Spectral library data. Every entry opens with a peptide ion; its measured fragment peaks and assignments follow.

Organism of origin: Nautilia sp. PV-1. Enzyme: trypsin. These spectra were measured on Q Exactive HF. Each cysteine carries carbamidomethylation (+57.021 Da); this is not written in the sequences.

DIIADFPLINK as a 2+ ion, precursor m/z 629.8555
120.0806 45 immonium F
123.1716 6
129.1021 38 y1-H2O
136.0753 54
147.1124 10 y1
157.1331 11
159.0910 6
175.1188 9
200.1384 8 int IN-CO
201.1228 100 a2
205.0967 10
211.1436 7 int PL
214.0462 84
228.1334 10 int IN
229.1175 43 b2
233.1639 21
246.1803 6
251.1024 7
261.1565 31 y2
300.1530 7 int IAD
342.2011 7 b3
368.1586 7
369.1620 30
374.2382 6 y3
473.3048 7
584.3729 34 y5
634.3509 7
731.4439 12 y6
735.3956 10
846.4667 12 y7
883.3229 7
885.5392 6
917.5104 39 y8
1030.5850 10 y9
Estimated probability: 99%

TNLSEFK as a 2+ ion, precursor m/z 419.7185
102.0551 7 immonium E
110.0714 26
120.0807 28 immonium F
129.0659 32
129.1021 100 y1-H2O
130.0861 67 y1-NH3
136.0755 30
142.1226 13
143.1178 5
147.1126 72 y1
149.0231 98
157.0968 6
159.0764 6
171.0763 23
173.1284 5 int LS-CO
175.1075 14
175.1182 23
181.0603 16
183.1130 5 int LS-H2O
185.0917 6
187.1437 39
188.1026 6 a2
189.0871 6 int SE-CO
197.1282 7
198.0874 5 b2-H2O
199.0709 18 b2-NH3
201.1228 6 int LS
203.1021 6
214.5830 42
214.5956 11
215.1385 19
216.0974 55 b2
217.0818 22 int SE
217.1359 5
226.1177 5
228.1338 6 int NL
251.1494 5
266.1611 7
276.1699 5 y2-H2O
284.1719 7
294.1805 81 y2
300.1172 6
303.3262 9
312.1549 7 b3-NH3
330.1652 7 int LSE
347.1287 13
355.6423 6
369.6397 7
397.2533 6
405.2127 19 y3-H2O
409.1728 6
423.2220 6 y3
425.6476 8
434.1614 16
510.2557 60 y4
571.8154 14
603.3216 10
605.3273 6 y5-H2O
623.3389 49 y5
639.4357 5
679.3943 5
720.3535 41 y6-NH3
737.3809 16 y6
824.4980 7
Estimated probability: 99%

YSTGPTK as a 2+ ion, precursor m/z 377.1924
110.0713 2
119.0490 3
129.1021 13 y1-H2O
130.0860 8 y1-NH3
136.0755 100 immonium Y
147.1126 11 y1
175.1184 2
178.0858 6
216.2232 7
216.2391 6
216.2499 5
223.1071 20 a2
233.0916 2 b2-H2O
248.1602 2 y2
251.1023 6 b2
260.6585 1
303.3500 3
345.2125 13 y3
355.8036 2
359.1905 8
402.2328 19 y4
485.2705 2 y5-H2O
503.2802 26 y5
537.2645 8
554.2917 2
572.3031 2 y6-H2O
590.3135 46 y6
Estimated probability: 99%